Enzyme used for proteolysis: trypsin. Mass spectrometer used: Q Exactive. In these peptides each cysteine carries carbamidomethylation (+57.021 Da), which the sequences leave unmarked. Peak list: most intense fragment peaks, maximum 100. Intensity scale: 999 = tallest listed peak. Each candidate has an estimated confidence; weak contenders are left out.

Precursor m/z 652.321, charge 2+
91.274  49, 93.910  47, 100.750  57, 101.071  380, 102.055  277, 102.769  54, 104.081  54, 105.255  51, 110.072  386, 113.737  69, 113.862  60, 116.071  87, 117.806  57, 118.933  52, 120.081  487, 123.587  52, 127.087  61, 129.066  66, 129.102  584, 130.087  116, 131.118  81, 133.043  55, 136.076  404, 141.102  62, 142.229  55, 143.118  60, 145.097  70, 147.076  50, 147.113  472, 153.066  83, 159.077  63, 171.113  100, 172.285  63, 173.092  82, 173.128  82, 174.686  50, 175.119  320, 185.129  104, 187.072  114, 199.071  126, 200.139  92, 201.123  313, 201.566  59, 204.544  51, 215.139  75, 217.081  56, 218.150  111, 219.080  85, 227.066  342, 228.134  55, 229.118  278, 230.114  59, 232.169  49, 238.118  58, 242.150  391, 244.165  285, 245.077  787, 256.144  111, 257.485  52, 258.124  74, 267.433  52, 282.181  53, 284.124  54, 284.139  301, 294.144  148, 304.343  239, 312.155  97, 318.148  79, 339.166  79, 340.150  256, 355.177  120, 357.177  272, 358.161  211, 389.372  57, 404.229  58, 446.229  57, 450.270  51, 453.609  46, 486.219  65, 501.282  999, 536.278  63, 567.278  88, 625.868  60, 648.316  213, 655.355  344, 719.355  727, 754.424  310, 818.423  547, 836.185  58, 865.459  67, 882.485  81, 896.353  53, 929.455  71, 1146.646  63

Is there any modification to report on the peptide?
The answer is yes: oxidation on M7.

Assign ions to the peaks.
101.071 Q immonium; 102.055 a1; 129.102 y1-H2O; 130.087 y1-NH3; 147.113 y1; 200.139 y2-H2O; 201.123 y2-NH3; 217.081 a2; 218.150 y2; 227.066 b2-H2O; 245.077 b2; 318.148 internal VAM(ox); 340.150 b3-H2O; 355.177 internal PWA; 357.177 internal DLQ; 358.161 b3; 404.229 y3; 486.219 b4; 501.282 y4; 567.278 b5-H2O; 648.316 y5; 655.355 y6-CH4SO; 719.355 y6; 754.424 y7-CH4SO; 818.423 y7; 882.485 y8-CH4SO; 929.455 y8-NH3

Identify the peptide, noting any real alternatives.
- EDLQVAM(ox)PWAK (confidence 99%)

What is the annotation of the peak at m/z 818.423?
The annotation at m/z 818.423 is y7, which stands for the last 7 residues (VAMPWAK), charge 1+.

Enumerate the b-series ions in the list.
b2, b3 and b4.

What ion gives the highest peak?
That peak, m/z 501.282, is y4: the last 4 residues (PWAK), charge 1+.

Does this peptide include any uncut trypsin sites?
No.